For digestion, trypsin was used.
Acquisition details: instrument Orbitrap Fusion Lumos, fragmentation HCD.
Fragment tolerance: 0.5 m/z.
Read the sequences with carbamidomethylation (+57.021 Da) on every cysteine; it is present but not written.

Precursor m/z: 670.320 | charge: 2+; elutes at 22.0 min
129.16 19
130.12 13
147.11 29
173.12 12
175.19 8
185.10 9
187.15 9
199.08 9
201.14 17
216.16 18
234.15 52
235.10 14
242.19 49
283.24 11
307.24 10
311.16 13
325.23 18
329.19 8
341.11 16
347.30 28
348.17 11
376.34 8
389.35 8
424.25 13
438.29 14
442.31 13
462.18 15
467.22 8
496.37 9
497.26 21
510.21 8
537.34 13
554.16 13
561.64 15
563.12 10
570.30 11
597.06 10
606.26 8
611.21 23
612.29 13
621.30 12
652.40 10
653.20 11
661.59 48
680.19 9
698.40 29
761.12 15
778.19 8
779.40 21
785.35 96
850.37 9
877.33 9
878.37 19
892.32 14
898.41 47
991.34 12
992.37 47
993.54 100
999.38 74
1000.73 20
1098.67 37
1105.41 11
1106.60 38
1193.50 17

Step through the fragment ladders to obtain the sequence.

Precursor m/z = 670.320, charge = 2+, neutral mass = 1338.625 Da.

Take water plus a proton (19.018) as the start and read the y series from the C-terminus:
y1 147.11: +128.09 = K/Q
y2 307.24: +160.13 = C(+57.02)
y3 467.22: +159.98 = C(+57.02)
y4 554.16: +86.94 = S
y5 611.21: +57.05 = G
y6 698.40: +87.19 = S
y7 785.35: +86.95 = S
y8 898.41: +113.06 = L/I
y9 999.38: +100.97 = T
y10 1098.67: +99.29 = V
From the last y ion to the intact peptide (MH+): 240.96 = tentatively K/Q + L/I, order unknown

b ions, from the N-terminus, starting at a proton (1.007):
b? 242.19: +241.18 = tentatively K/Q + L/I, order unknown
b? 341.11: +98.92 = V
b? 442.31: +101.20 = T
b? 1193.50: +751.19 = a gap (residues unknown)
The gap from the last b ion to the whole peptide (MH+, less water) is 128.12, which corresponds to K/Q

Sequence with mass gaps: <241.18>VTLSSGSCC(K/Q). I and L are not distinguished.

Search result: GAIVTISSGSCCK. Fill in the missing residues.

The gap of 241.18 is GAI, calculated 241.143.
The peptide's calculated mass is 1338.627 Da.

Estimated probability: 99%
Fragment assignments:
b2 or y1-H2O 129.16
y1 147.11
b3 242.19
y2 307.24
b4 341.11
b5-H2O 424.25
b5 442.31
y3 467.22
b6-H2O or y4-NH3 537.34
y4 554.16
y11(2+) 606.26
y5 611.21
precursor-H2O(2+) 661.59
y6-H2O 680.19
y6 698.40
y7 785.35
y8 898.41
y9 999.38
y10 1098.67
b12 1193.50